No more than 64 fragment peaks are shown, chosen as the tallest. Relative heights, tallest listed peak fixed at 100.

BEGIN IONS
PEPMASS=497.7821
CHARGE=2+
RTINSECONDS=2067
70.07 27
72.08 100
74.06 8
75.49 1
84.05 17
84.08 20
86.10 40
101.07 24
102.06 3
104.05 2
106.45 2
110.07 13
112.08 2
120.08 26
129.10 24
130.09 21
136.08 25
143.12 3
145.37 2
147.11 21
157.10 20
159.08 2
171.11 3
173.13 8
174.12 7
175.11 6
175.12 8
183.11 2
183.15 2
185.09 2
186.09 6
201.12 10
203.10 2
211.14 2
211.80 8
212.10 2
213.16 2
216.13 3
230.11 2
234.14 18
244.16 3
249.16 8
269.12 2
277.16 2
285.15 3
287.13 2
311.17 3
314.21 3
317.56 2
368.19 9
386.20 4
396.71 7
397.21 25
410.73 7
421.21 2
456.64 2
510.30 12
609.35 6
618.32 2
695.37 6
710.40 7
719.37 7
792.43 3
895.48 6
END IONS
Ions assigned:
m/z 72.08: imm V
m/z 74.06: imm T
m/z 84.05: imm Q-NH3
m/z 84.08: imm K-NH3
m/z 86.10: imm L/I
m/z 101.07: imm Q
m/z 129.10: a(2)+
m/z 130.09: y(1)-NH3+
m/z 136.08: imm Y
m/z 147.11: y(1)+
m/z 157.10: b(2)+
m/z 173.13: int(TV-CO)
m/z 183.11: int(TV-H2O)
m/z 186.09: int(GQ)
m/z 201.12: int(TV)
m/z 212.10: int(QT-H2O)
m/z 213.16: int(VI)
m/z 216.13: y(2)-H2O+
m/z 230.11: int(QT)
m/z 234.14: y(2)+
m/z 249.16: int(IY-CO)
m/z 269.12: int(GQT-H2O)
m/z 277.16: int(IY)
m/z 285.15: b(3)+
m/z 287.13: int(GQT)
m/z 314.21: int(TVI)
m/z 368.19: b(4)-H2O+
m/z 386.20: b(4)+
m/z 397.21: y(3)+
m/z 410.73: y(7)-H2O++
m/z 510.30: y(4)+
m/z 609.35: y(5)+
m/z 710.40: y(6)+
m/z 895.48: y(8)+
Putative IDs:
#1 VGQTVIYSK (confident, 99%)
Modifications: none
Chemical formula: C45H75N11O14
Monoisotopic mass: 993.5495 Da
Mass error: +0.2 ppm
Share of listed intensity explained: 75%
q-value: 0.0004
Neutral mass: 993.550 Da

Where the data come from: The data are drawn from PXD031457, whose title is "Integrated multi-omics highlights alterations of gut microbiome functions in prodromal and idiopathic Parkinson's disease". Sample conditions: organism: human gut metagenome; material: feces. Digestion was done with trypsin. Source instrument: Q Exactive HF.